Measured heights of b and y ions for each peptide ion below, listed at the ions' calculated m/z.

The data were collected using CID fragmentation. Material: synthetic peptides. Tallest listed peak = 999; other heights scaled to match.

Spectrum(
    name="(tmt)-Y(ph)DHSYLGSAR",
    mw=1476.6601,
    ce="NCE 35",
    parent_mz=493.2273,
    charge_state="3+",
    ms2={175.119: (160, "y1+"), 246.156: (60, "y2+"), 252.150: (10, "y5++"), 333.188: (90, "y3+"), 363.147: (949, "b3++"), 377.198: (60, "y7++"), 390.210: (999, "y4+"), 406.663: (869, "b4++"), 445.728: (360, "y8++"), 473.200: (320, "b1+"), 503.294: (959, "y5+"), 544.736: (290, "b6++"), 573.247: (120, "b7++"), 588.227: (300, "b2+"), 616.763: (50, "b8++"), 652.281: (130, "b9++"), 666.357: (669, "y6+"), 725.286: (170, "b3+"), 753.389: (579, "y7+"), 812.318: (70, "b4+")}
)

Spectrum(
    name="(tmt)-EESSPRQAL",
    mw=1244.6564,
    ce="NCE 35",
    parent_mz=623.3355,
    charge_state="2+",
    ms2={331.198: (125, "y3+"), 359.213: (300, "b1+"), 444.233: (150, "y8++"), 458.240: (999, "b6++"), 487.299: (50, "y4+"), 488.255: (575, "b2+"), 522.270: (250, "b7++"), 557.788: (300, "b8++"), 575.287: (250, "b3+"), 584.352: (275, "y5+"), 662.319: (924, "b4+"), 671.383: (125, "y6+"), 758.416: (649, "y7+"), 759.372: (275, "b5+"), 887.458: (350, "y8+"), 915.473: (75, "b6+")}
)

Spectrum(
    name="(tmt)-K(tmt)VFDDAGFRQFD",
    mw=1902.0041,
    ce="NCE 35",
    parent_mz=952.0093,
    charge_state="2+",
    ms2={565.273: (20, "y4+"), 587.428: (200, "b1+"), 596.342: (20, "b7++"), 658.799: (40, "y11++"), 669.877: (30, "b8++"), 686.497: (100, "b2+"), 712.341: (20, "y5+"), 747.927: (110, "b9++"), 769.363: (40, "y6+"), 811.956: (80, "b10++"), 833.565: (90, "b3+"), 840.400: (999, "y7+"), 885.491: (170, "b11++"), 955.427: (110, "y8+"), 1063.619: (899, "b5+"), 1070.454: (30, "y9+"), 1134.656: (30, "b6+"), 1191.677: (20, "b7+"), 1217.522: (50, "y10+"), 1316.591: (70, "y11+"), 1338.746: (30, "b8+")}
)

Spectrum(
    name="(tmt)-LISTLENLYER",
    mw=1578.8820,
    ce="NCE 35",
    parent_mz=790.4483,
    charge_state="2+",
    ms2={304.162: (30, "y2+"), 343.254: (529, "b1+"), 412.201: (10, "y6++"), 456.338: (330, "b2+"), 467.225: (50, "y3+"), 543.370: (120, "b3+"), 580.309: (60, "y4+"), 644.418: (160, "b4+"), 694.352: (539, "y5+"), 757.502: (230, "b5+"), 823.394: (130, "y6+"), 886.545: (519, "b6+"), 936.479: (180, "y7+"), 1000.588: (320, "b7+"), 1037.526: (230, "y8+"), 1113.672: (350, "b8+"), 1124.558: (999, "y9+"), 1237.642: (859, "y10+"), 1276.735: (110, "b9+"), 1405.778: (170, "b10+")}
)

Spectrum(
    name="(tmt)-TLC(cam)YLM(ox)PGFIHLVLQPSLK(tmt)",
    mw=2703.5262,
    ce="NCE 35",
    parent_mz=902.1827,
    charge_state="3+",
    ms2={376.276: (160, "y1+"), 444.302: (20, "b2+"), 489.360: (30, "y2+"), 563.873: (30, "y8++"), 576.392: (60, "y3+"), 604.333: (20, "b3+"), 632.403: (80, "y9++"), 673.445: (619, "y4+"), 688.945: (10, "y10++"), 762.479: (10, "y11++"), 767.396: (90, "b4+"), 789.904: (200, "b11++"), 790.990: (340, "y12++"), 801.503: (340, "y5+"), 839.516: (70, "y13++"), 846.446: (509, "b12++"), 880.480: (999, "b5+"), 914.587: (200, "y6+"), 952.522: (300, "b14++"), 1013.656: (170, "y7+"), 1016.552: (619, "b15++"), 1027.515: (140, "b6+"), 1051.108: (70, "y16++"), 1065.078: (60, "b16++"), 1108.594: (10, "b17++"), 1124.568: (10, "b7+"), 1126.740: (60, "y8+"), 1131.123: (10, "y17++"), 1165.136: (170, "b18++"), 1181.590: (10, "b8+"), 1263.799: (60, "y9+"), 1328.658: (40, "b9+"), 1441.742: (60, "b10+")}
)

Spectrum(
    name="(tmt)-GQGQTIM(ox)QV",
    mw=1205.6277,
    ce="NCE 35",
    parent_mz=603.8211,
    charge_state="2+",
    ms2={246.145: (90, "y2+"), 287.192: (10, "b1+"), 393.180: (579, "y3+"), 415.250: (60, "b2+"), 472.272: (80, "b3+"), 506.264: (50, "y4+"), 600.330: (10, "b4+"), 701.378: (100, "b5+"), 792.392: (40, "y7+"), 814.462: (999, "b6+"), 961.497: (340, "b7+")}
)

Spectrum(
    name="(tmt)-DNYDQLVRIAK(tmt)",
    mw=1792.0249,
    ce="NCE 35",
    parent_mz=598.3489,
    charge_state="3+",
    ms2={345.197: (40, "b1+"), 376.276: (50, "y1+"), 447.313: (90, "y2+"), 459.240: (30, "b2+"), 464.829: (10, "y6++"), 528.858: (999, "y7++"), 560.397: (100, "y3+"), 586.372: (20, "y8++"), 617.325: (60, "b8++"), 622.303: (30, "b3+"), 667.903: (20, "y9++"), 673.867: (10, "b9++"), 709.385: (20, "b10++"), 716.498: (30, "y4+"), 724.925: (160, "y10++"), 737.330: (450, "b4+"), 865.389: (70, "b5+"), 978.473: (40, "b6+"), 1077.541: (10, "b7+")}
)

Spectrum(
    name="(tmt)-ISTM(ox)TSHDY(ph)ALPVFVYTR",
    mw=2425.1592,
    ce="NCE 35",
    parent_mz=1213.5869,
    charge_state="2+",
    ms2={343.254: (30, "b1+"), 430.286: (50, "b2+"), 439.230: (100, "y3+"), 531.334: (70, "b3+"), 533.308: (10, "y9++"), 538.298: (60, "y4+"), 654.823: (20, "y10++"), 678.369: (60, "b4+"), 685.367: (230, "y5+"), 712.336: (20, "y11++"), 716.805: (70, "b10++"), 773.347: (30, "b11++"), 779.417: (80, "b5+"), 780.866: (40, "y12++"), 784.435: (50, "y6+"), 821.873: (40, "b12++"), 824.382: (10, "y13++"), 866.449: (60, "b6+"), 871.407: (140, "b13++"), 874.906: (20, "y14++"), 881.488: (999, "y7+"), 944.941: (50, "b14++"), 948.424: (30, "y15++"), 994.572: (160, "y8+"), 998.947: (40, "y16++"), 1003.508: (90, "b7+"), 1042.463: (170, "y17++"), 1065.609: (120, "y9+"), 1076.007: (50, "b16++"), 1118.535: (420, "b8+"), 1126.531: (110, "b17++"), 1308.639: (310, "y10+"), 1361.565: (40, "b9+"), 1423.666: (110, "y11+"), 1432.602: (80, "b10+"), 1545.686: (350, "b11+"), 1560.725: (80, "y12+"), 1647.757: (110, "y13+"), 1741.807: (80, "b13+"), 1748.804: (50, "y14+"), 1888.875: (30, "b14+"), 1895.840: (30, "y15+"), 1987.944: (70, "b15+")}
)

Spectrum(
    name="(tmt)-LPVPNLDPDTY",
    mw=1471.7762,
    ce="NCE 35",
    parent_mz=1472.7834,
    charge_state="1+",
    ms2={440.307: (70, "b2+"), 495.209: (20, "y4+"), 539.375: (120, "b3+"), 636.428: (80, "b4+"), 750.471: (40, "b5+"), 863.555: (60, "b6+"), 934.415: (200, "y8+"), 978.582: (999, "b7+"), 1130.536: (200, "y10+"), 1190.662: (240, "b9+"), 1291.710: (50, "b10+")}
)